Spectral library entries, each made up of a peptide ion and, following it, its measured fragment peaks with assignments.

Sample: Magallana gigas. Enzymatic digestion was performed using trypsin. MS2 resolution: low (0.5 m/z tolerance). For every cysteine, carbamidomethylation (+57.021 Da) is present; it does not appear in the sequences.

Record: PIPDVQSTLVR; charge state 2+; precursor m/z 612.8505
183.17 4 a2
211.15 5 b2
498.99 2
506.98 1
507.96 100 y9²⁺
520.30 2
521.05 2
522.21 2 b5
555.43 5 y10-H2O²⁺
564.34 2
568.47 2
575.15 2
587.09 2
589.26 2
594.53 9
595.31 4
600.50 4
603.19 5
604.03 8 prec-H2O²⁺
683.41 2
701.38 2
702.40 2
703.53 3 y6
711.01 2
723.93 2
746.54 4
747.55 1
769.68 2
796.20 4
797.08 2
802.51 2
803.60 2
811.49 2
830.59 2
897.46 2
916.57 2
1014.55 51 y9
1015.53 19 y9 13C
1028.58 1
1029.64 1
Probability: 98%